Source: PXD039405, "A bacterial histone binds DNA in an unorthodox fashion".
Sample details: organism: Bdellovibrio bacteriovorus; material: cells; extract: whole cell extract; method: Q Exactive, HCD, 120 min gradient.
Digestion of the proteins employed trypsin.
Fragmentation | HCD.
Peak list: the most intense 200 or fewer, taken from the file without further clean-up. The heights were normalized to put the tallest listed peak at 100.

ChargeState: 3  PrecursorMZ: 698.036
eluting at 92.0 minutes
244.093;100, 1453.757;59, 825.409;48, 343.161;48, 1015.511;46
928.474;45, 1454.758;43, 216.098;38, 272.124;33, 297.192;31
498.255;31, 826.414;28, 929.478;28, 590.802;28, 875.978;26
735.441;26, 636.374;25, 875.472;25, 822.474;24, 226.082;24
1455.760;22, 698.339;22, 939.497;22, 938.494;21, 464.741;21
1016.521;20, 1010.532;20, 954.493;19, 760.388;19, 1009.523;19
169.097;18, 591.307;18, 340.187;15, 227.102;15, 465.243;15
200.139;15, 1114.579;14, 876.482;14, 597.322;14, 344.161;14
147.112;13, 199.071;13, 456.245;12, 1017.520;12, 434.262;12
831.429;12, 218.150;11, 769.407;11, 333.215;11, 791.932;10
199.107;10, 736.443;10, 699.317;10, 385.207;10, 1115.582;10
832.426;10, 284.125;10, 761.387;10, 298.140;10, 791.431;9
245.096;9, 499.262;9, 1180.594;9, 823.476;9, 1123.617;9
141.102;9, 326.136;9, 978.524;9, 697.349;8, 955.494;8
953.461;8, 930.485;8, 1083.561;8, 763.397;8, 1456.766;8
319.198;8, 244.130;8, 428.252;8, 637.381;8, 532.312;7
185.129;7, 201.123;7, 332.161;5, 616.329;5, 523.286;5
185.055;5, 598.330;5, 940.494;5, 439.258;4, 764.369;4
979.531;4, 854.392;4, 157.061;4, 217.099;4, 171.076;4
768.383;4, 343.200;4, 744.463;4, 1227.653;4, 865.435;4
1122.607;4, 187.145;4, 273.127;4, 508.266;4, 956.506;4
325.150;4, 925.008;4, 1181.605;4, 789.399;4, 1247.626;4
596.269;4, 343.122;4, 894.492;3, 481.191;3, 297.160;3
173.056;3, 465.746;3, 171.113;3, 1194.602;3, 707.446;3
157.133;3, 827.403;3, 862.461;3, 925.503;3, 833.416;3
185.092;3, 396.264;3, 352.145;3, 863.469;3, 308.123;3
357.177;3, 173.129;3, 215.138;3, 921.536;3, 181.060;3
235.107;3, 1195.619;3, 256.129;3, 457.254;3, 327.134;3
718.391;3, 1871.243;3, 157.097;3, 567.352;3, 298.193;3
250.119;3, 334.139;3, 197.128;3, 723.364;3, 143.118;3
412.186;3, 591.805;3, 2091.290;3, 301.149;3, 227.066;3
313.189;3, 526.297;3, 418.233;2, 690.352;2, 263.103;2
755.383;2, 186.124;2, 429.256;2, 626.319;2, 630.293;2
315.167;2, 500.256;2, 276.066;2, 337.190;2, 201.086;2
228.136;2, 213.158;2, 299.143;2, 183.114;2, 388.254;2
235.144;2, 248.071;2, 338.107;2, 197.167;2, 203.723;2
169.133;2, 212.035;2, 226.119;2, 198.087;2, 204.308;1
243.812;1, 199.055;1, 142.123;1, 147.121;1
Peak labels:
mz,ion
141.102,internal-PA-CO
147.112,y1
157.097,internal-SP-CO
169.097,internal-PA
169.133,internal-VP-CO
185.092,internal-SP
197.128,internal-VP
199.107,internal-PE-CO
200.139,internal-AK
213.158,internal-LV
216.098,a2
217.099,a2 iso1
226.082,b2-H2O
227.066,b2-NH3
227.102,internal-PE
235.107,internal-AY
244.093,b2
245.096,b2 iso1
256.129,internal-SPA
297.192,internal-PAK
298.193,internal-PAK iso1
315.167,a3
325.150,b3-H2O
326.136,b3-NH3
327.134,internal-YY
332.161,internal-PAY
333.215,y3
340.187,internal-PEL
343.161,b3
344.161,b3 iso1
434.262,y4
439.258,internal-PELV
464.741,y8++
465.243,y8++ iso1
465.746,y8++ iso2
508.266,y9++
523.286,internal-PAKPE
596.269,internal-PAYYT
597.322,y5
598.330,y5 iso1
636.374,internal-PAKPEL
637.381,internal-PAKPEL iso1
718.391,b7-H2O
760.388,y6
761.387,y6 iso1
791.431,y14++
791.932,y14++ iso1
831.429,y7
832.426,y7 iso1
865.435,b8
875.472,y16++
875.978,y16++ iso1
876.482,y16++ iso2
925.008,y17++
925.503,y17++ iso1
928.474,y8
929.478,y8 iso1
930.485,y8 iso2
978.524,b9
979.531,b9 iso1
1015.511,y9
1016.521,y9 iso1
1017.520,y9 iso2
1114.579,y10
1115.582,y10 iso1
1227.653,y11
1453.757,y13
1454.758,y13 iso1
1455.760,y13 iso2
1456.766,y13 iso3
Suggested sequence: NEVPAKPELVSPAYYTSVK
Match probability: 0.99
Modifications: none
Molecular formula: C96H150N22O30
Explained intensity: 56%
Bonds covered: 14 of 18
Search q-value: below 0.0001
Protein's organism: Bdellovibrio bacteriovorus
Neutral mass: 2091.086 Da
Order taken from the database: N1-E2, P4-A5, P7-E8, S17-V18